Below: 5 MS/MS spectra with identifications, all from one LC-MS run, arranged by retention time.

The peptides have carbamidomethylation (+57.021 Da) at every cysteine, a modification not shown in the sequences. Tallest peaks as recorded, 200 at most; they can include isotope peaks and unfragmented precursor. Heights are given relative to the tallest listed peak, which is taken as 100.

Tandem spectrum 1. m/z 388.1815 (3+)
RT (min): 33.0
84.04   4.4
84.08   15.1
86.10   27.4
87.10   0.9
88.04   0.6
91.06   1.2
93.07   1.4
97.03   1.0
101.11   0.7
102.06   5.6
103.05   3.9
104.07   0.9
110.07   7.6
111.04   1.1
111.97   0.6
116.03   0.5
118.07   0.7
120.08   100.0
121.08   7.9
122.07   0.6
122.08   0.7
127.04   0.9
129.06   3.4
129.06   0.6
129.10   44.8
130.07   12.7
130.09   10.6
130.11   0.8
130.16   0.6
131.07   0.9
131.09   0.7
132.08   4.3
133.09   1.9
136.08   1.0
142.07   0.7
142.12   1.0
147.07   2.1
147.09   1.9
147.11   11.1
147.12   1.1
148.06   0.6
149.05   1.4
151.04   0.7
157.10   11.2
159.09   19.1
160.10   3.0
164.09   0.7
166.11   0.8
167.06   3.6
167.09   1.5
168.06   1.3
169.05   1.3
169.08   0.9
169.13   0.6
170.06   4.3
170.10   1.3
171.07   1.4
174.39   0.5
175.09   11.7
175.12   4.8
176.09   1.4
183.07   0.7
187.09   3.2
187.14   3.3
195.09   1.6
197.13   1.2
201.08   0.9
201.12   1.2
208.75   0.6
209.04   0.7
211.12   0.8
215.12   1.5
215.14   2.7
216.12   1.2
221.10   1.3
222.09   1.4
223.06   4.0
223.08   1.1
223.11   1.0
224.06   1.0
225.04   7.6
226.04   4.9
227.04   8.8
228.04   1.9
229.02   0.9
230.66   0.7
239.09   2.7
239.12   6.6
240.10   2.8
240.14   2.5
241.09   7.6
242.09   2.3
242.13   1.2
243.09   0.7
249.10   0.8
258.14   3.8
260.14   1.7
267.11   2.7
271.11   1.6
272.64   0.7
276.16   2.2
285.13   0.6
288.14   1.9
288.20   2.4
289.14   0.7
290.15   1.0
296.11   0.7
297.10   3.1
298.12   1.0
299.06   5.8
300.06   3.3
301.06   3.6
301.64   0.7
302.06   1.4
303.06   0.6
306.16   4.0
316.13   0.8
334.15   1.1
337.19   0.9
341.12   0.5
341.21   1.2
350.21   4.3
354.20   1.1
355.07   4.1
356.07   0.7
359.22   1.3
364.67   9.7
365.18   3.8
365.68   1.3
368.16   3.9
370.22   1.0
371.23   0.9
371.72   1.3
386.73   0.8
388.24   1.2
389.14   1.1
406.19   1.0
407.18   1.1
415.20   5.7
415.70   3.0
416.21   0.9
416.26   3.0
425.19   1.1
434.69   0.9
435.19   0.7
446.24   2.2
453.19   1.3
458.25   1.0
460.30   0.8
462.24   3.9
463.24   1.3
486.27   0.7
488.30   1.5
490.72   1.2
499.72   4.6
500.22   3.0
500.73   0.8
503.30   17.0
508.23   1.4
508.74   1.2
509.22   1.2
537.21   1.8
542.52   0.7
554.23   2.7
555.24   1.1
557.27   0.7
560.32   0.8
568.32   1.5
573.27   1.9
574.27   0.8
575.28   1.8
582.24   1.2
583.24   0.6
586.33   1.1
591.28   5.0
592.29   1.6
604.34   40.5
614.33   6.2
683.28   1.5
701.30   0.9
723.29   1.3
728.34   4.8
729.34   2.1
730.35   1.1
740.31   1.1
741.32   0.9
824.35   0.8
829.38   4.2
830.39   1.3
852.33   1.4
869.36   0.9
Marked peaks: imm F 120.08 | y1-H2O 129.10 | imm W 159.09 | imm K-NH3 84.08 | y2-NH3++ 130.07 | y1 147.11 | y1-NH3 130.09 | y5++ 364.67 | imm F 13C 121.08 | imm H 110.07 | y6++ 415.20 | imm E 102.06 | y4 591.28 | y5 728.34 | y7-NH3++ 499.72 | imm E-H2O 84.04 | y6 829.38 | a2 306.16 | y3 462.24 | int. THE 368.16 | y5++ 13C 365.18 | y2-H2O 258.14 | y6++ 13C 415.70 | y7-NH3++ 13C 500.22 | imm W 13C 160.10 | y2 276.16 | y5 13C 729.34 | y4-H2O 573.27 | y4 13C 592.29 | y7++ 508.23 | y6 13C 830.39 | int. HEW 453.19 | y3 13C 463.24 | y5++ 13C2 365.68 | int. HEWE 582.24 | y7++ 13C 508.74 | int. WTH-H2O 407.18 | b2 334.15 | int. WTH 425.19 | y5 13C2 730.35 | y6-H2O++ 406.19 | y3-NH3++ 223.11 | b5 701.30 | y7-NH3++ 13C2 500.73 | y4-H2O 13C 574.27 | y1-H2O 13C 130.11 | imm K 101.11 | int. HEWE 13C 583.24
Candidate sequences:
  FWTHEWEK (very strong)
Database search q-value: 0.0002 | Residues the ladder does not order: none

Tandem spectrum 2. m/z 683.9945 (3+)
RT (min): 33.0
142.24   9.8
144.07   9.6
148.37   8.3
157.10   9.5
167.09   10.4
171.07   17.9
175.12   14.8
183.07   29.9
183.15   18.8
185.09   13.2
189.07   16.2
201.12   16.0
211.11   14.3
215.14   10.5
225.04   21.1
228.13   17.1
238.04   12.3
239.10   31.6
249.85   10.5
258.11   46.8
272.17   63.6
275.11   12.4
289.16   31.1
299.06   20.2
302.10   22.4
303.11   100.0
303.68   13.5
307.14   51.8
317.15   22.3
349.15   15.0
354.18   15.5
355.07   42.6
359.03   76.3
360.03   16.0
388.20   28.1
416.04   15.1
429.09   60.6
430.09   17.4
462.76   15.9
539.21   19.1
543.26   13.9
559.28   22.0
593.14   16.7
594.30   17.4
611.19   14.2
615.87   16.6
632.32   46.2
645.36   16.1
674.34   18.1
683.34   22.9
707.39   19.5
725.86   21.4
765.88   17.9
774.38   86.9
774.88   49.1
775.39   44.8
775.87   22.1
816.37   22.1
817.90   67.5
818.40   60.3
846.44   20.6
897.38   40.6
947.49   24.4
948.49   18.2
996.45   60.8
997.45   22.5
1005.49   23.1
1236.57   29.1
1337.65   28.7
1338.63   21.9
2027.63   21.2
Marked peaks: b3 303.11 | y14++ 774.38 | y15++ 817.90 | y15++ 13C 818.40 | y2 307.14 | y14++ 13C 774.88 | y14++ 13C2 775.39 | y11 1236.57 | y8 1005.49 | y13++ 725.86 | b2 189.07 | a3 275.11
Candidate sequences:
  MGNISPLTGSSGEIRQDCK (strong)
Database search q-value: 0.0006 | Residues the ladder does not order: M1-G2, L7-T8, G9-S11, G12-D17, C18-K19

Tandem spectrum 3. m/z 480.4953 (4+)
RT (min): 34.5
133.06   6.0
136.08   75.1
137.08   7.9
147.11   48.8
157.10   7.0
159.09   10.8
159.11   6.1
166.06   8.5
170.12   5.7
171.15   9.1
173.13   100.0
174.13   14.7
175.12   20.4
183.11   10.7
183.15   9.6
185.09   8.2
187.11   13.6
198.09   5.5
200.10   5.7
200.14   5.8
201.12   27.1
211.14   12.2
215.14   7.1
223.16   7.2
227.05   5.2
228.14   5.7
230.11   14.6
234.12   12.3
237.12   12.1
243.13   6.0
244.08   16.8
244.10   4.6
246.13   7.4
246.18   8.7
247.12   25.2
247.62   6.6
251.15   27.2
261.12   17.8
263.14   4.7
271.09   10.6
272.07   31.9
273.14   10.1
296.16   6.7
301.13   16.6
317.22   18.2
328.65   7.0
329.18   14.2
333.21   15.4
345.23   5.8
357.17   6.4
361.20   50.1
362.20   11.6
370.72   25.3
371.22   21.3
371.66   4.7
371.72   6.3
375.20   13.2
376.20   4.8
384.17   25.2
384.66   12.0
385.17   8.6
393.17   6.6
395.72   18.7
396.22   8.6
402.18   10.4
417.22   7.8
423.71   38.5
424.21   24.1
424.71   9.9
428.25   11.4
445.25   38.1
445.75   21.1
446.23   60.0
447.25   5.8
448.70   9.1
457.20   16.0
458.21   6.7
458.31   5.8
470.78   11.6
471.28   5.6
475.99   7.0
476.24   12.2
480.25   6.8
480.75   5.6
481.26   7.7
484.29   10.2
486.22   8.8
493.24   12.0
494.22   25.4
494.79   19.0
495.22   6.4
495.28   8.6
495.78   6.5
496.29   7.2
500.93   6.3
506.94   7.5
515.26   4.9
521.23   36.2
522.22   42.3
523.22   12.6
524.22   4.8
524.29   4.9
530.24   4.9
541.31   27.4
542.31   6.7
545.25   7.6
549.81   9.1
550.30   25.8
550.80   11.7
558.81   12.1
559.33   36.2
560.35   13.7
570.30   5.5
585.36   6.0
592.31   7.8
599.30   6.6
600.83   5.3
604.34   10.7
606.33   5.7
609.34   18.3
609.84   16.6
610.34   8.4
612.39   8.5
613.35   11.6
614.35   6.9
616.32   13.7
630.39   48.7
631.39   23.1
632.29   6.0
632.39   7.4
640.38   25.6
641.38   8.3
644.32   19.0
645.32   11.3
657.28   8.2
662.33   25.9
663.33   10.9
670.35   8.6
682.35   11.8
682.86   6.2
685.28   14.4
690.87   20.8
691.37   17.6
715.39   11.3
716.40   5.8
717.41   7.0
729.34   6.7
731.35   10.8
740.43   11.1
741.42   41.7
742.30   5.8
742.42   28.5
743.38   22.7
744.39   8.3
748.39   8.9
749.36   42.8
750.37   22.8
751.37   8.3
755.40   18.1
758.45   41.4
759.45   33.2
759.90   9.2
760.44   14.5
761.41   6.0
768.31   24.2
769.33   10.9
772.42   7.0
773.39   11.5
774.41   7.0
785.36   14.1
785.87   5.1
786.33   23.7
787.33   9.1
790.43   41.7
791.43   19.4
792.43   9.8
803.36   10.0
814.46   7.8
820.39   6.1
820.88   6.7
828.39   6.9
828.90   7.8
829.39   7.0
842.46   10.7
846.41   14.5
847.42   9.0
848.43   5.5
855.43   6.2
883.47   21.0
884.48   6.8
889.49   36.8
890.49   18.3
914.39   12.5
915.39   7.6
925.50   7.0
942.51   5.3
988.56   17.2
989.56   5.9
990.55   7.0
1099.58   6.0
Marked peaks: imm Y 136.08 | y1 147.11 | b4-NH3 522.22 | y6 790.43 | y7++ 445.25 | y7 889.49 | b4-H2O 521.23 | b2-NH3 272.07 | y9-NH3++ 550.30 | b3-H2O 384.17 | b6-NH3 786.33 | y7++ 13C 445.75 | y11++ 690.87 | y6 13C 791.43 | y8++ 494.79 | y6++ 395.72 | y7 13C 890.49 | y10++ 609.34 | b4-H2O++ 261.12 | y8 988.56 | y10++ 13C 609.84 | b7-H2O++ 457.20 | y3 333.21 | b5-NH3 685.28 | b12-NH3++ 785.36 | b4-NH3 13C 523.22 | b7-NH3 914.39 | precursor-NH3++++ 476.24 | y9++ 558.81 | y11-NH3++ 682.35 | y9-NH3++ 13C 550.80 | y6-NH3 773.39 | int. TQVV 428.25 | imm W 159.09 | y5 604.34 | b2-H2O 271.09 | b3 402.18 | b6 803.36 | y6 13C2 792.43 | b6-NH3 13C 787.33 | y9-H2O++ 549.81 | y2 246.18 | y6++ 13C 396.22 | y10++ 13C2 610.34 | imm Y 13C 137.08 | b13-NH3++ 828.90 | int. WRDS 545.25 | b7-NH3 13C 915.39 | y6-H2O 772.42 | precursor-H2O++++ 475.99 | b13-H2O++ 828.39 | b6-H2O++ 393.17 | y9-NH3 1099.58 | y8 13C 989.56 | y10-NH3++ 600.83 | int. HYTQ 530.24 | int. LHYT 515.26
Candidate sequences:
  QCLHYTQVVWRDSVK (very strong)
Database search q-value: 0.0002 | Residues the ladder does not order: Q1-L3, R11-D12
Probably mixed in: SLQAIEGLK [z=2] - b2 201.12 | y3 317.22 | b3 329.18 | y6 630.39 | y7 758.45

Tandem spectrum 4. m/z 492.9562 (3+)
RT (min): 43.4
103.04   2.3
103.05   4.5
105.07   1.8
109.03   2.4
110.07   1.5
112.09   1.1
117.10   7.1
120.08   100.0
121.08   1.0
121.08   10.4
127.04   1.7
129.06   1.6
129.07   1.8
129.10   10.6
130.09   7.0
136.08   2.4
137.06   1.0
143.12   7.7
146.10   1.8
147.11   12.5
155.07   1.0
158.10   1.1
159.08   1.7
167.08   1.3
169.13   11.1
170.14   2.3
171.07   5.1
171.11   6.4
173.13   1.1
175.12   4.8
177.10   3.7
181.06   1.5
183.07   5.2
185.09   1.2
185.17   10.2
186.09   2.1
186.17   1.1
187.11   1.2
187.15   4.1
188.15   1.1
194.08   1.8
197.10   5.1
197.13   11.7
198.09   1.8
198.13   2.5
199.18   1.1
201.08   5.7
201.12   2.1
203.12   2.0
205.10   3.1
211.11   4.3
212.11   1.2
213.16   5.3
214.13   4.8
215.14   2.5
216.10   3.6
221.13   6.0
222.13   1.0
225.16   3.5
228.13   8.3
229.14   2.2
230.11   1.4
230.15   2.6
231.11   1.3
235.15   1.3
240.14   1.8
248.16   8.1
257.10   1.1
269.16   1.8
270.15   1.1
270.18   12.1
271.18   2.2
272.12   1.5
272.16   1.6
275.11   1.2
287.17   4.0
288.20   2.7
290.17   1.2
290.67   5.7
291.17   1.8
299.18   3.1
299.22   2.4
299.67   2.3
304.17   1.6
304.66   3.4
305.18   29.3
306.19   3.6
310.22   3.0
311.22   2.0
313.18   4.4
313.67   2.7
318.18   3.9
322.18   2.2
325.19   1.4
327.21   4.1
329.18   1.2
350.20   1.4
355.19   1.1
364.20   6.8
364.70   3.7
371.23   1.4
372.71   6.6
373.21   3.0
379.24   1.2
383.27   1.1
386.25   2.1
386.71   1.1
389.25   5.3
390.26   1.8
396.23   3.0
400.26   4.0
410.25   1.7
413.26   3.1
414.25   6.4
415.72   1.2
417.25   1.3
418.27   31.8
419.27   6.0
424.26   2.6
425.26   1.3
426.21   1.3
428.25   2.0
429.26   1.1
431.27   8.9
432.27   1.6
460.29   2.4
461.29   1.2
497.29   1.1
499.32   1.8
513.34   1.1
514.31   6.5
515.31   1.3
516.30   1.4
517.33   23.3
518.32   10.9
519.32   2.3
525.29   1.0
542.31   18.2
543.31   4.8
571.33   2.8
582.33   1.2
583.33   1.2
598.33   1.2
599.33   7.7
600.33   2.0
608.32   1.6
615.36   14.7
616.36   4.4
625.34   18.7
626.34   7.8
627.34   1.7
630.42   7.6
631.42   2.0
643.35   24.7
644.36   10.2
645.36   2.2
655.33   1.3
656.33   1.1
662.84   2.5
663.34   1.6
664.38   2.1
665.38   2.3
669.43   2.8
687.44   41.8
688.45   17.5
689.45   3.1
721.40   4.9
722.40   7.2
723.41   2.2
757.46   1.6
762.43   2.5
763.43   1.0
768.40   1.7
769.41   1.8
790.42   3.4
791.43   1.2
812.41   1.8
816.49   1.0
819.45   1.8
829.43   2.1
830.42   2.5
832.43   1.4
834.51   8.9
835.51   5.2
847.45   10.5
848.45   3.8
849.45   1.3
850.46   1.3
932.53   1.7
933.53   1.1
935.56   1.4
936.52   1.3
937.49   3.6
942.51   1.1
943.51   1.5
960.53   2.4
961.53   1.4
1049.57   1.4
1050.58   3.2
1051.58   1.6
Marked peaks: imm F 120.08 | y7 687.44 | y4 418.27 | y3 305.18 | b6 643.35 | y5 517.33 | b6-H2O 625.34 | b5 542.31 | y7 13C 688.45 | b12++ 615.36 | y1 147.11 | int. GLV 270.18 | y1-H2O 129.10 | b8 847.45 | imm F 13C 121.08 | b6 13C 644.36 | int. LV-CO 185.17 | y8 834.51 | y2 248.16 | b6-H2O 13C 626.34 | int. GL-CO 143.12 | y6 630.42 | y1-NH3 130.09 | a5 514.31 | int. GL 171.11 | b4 414.25 | y4 13C 419.27 | int. LV 213.16 | y8 13C 835.51 | b2-NH3 197.10 | b5 13C 543.31 | b2 214.13 | b6-H2O++ 313.18 | b3 327.21 | y4-H2O 400.26 | y3-H2O 287.17 | int. FGL 318.18 | b8 13C 848.45 | int. FG-CO 177.10 | y3 13C 306.19 | int. SQ 216.10 | b7 790.42 | int. FG 205.10 | y7 13C2 689.45 | b4-H2O 396.23 | y7-H2O 669.43 | y2-H2O 230.15 | a7 762.43 | b8-NH3 830.42 | b9 960.53 | a3 299.22 | b6++ 322.18 | b6 13C2 645.36 | a4 386.25 | b8-H2O 829.43 | y4-NH3++ 201.12 | y6 13C 631.42 | y5-H2O 499.32 | int. SQ-H2O 198.09 | a8 819.45 | int. GT 159.08 | a9 932.53 | b6-H2O 13C2 627.34 | int. IGT 272.16 | b9-NH3 943.51 | y9 935.56 | b9 13C 961.53 | int. QT 230.11 | int. VIGT 371.23 | b8 13C2 849.45 | b8 13C3 850.46 | int. FGLV 417.25 | a5 13C 515.31 | int. QT-H2O 212.11 | b7 13C 791.43 | int. ISQ 329.18 | b7-H2O++ 386.71 | a9 13C 933.53 | b9-H2O 942.51 | int. LV-CO 13C 186.17 | imm R-NH3 112.09 | a7 13C 763.43
Candidate sequences:
  GRISQTFGLVIGTK (very strong)
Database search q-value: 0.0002 | Residues the ladder does not order: G1-R2
Probably mixed in: VQPVISQGFGATIR [z=3] - y1 175.12 | b2 228.13 | y2 288.20 | b3 325.19 | y3 389.25 | b4 424.26 | y4 460.29 | y6 664.38 | y7 721.40 | y10 1049.57

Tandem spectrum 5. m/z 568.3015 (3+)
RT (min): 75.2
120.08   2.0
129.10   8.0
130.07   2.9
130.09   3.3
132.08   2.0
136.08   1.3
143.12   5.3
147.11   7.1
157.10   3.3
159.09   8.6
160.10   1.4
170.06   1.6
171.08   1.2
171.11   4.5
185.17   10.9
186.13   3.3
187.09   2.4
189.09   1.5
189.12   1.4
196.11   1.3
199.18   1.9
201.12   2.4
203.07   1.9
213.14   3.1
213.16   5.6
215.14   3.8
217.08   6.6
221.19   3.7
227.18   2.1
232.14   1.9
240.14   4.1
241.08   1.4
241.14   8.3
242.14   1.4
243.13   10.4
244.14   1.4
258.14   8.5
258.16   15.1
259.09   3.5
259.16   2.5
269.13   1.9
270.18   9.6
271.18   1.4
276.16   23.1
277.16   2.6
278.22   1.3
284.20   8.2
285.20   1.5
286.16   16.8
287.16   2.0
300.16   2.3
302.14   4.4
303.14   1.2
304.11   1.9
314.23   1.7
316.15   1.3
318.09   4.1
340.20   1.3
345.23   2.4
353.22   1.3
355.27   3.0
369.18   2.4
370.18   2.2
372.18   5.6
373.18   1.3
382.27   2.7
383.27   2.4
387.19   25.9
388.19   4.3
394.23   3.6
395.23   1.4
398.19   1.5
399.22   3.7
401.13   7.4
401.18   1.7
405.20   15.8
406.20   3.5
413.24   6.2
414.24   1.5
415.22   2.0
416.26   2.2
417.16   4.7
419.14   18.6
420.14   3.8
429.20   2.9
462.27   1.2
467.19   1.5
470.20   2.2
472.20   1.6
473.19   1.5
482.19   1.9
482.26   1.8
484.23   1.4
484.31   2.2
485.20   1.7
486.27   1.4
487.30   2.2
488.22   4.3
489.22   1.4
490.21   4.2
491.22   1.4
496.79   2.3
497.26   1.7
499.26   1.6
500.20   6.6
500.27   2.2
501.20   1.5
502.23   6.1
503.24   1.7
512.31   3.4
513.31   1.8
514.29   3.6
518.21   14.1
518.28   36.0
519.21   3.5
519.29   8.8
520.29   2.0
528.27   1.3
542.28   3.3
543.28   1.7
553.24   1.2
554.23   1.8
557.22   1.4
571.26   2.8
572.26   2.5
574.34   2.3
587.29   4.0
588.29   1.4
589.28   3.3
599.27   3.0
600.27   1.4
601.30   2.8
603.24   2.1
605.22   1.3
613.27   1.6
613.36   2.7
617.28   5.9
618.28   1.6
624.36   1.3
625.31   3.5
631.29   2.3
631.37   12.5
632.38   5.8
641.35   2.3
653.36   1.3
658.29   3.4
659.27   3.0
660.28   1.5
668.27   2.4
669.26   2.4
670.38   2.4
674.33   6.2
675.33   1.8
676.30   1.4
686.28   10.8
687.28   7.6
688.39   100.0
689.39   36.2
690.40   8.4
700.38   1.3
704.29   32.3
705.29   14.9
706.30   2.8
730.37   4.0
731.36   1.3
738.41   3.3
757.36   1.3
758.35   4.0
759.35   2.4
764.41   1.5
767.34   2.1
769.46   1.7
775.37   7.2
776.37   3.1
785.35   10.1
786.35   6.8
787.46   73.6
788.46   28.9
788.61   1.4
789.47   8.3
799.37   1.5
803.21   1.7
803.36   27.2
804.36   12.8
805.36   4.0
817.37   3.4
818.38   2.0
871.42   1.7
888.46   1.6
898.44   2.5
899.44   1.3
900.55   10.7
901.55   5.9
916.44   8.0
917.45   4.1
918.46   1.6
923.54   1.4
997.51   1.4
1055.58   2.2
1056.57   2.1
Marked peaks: y6 688.39 | y7 787.46 | y6 13C 689.39 | y4 518.28 | b6 704.29 | y7 13C 788.46 | b7 803.36 | y3-H2O 387.19 | y2 276.16 | int. TDSD 419.14 | b2 286.16 | y3 405.20 | a2 258.16 | b6 13C 705.29 | b7 13C 804.36 | y5 631.37 | int. VI-CO 185.17 | b6-H2O 686.28 | int. LE 243.13 | b7-H2O 785.35 | int. IVG 270.18 | y4 13C 519.29 | imm W 159.09 | y2-H2O 258.14 | y6 13C2 690.40 | y7 13C2 789.47 | int. GIL 284.20 | y1-H2O 129.10 | b8 916.44 | a7 775.37 | y1 147.11 | b7-H2O 13C 786.35 | int. TD 217.08 | int. GILE 413.24 | b4 502.23 | y5 13C 632.38 | int. LEE 372.18 | int. VI 213.16 | int. GI-CO 143.12 | int. DSDV 417.16 | int. GI 171.11 | int. SDV 302.14 | y3-H2O 13C 388.19 | int. DSD 318.09 | b8 13C 917.45 | b7 13C2 805.36 | int. LE-CO 215.14 | int. TDSD 13C 420.14 | y7++ 394.23 | int. EE 259.09 | y3 13C 406.20 | int. VG 157.10 | y1-NH3 130.09 | a7 13C 776.37 | b6 13C2 706.30 | b5-H2O 571.26 | y5-H2O 613.36 | y2 13C 277.16 | a2 13C 259.16 | b8-H2O 898.44 | int. IVGI 383.27 | y6-H2O 670.38 | int. VT 201.12 | int. IL 227.18 | y4 13C2 520.29 | b2 13C 287.16 | int. SDVI 415.22 | int. TDS 304.11 | int. DS 203.07 | int. IL-CO 199.18 | b4 13C 503.24 | b8 13C2 918.46 | int. GIL 13C 285.20 | int. GILE 13C 414.24 | int. TD-CO 189.09 | a6 676.30 | int. LE 13C 244.14 | b9-H2O 997.51 | imm W 13C 160.10 | int. IVG 13C 271.18 | int. EE-H2O 241.08 | b8-H2O 13C 899.44 | int. VTD 316.15 | int. LEE 13C 373.18 | y13-H2O++ 700.38 | int. SDV 13C 303.14
Candidate sequences:
  WVTDSDVIVGILEEK (very strong)
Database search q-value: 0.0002 | Source protein: Glutathione S-transferase DHAR1, mitochondrial (DHAR1, Q9FWR4) | Residues the ladder does not order: W1-V2, T3-D4, S5-D6

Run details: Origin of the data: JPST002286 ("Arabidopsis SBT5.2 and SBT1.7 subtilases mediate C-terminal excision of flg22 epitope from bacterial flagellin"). The study sought Arabidopsis apoplastic proteases that cleave bacterial flagellin at the C-terminus of the flg22 epitope. Proteins secreted into submerged culture medium were separated by native two-dimensional electrophoresis, active gel pieces were found with a fluorescence-quenching substrate and identified by in-gel digestion proteomics. Flagellin digests made with medium from wild-type and subtilase mutant plants were compared, and the leaf apoplast proteome was compared with the submerged culture medium proteome. Recorded for this sample: organism: Arabidopsis thaliana; strain: Columbia; material: submerged culture medium; genotype: wild type; medium: B5 liquid medium with 1% sucrose; extract: Lys-C/trypsin digest. The peptides come from proteins digested with trypsin. Setup: Q Exactive, HCD.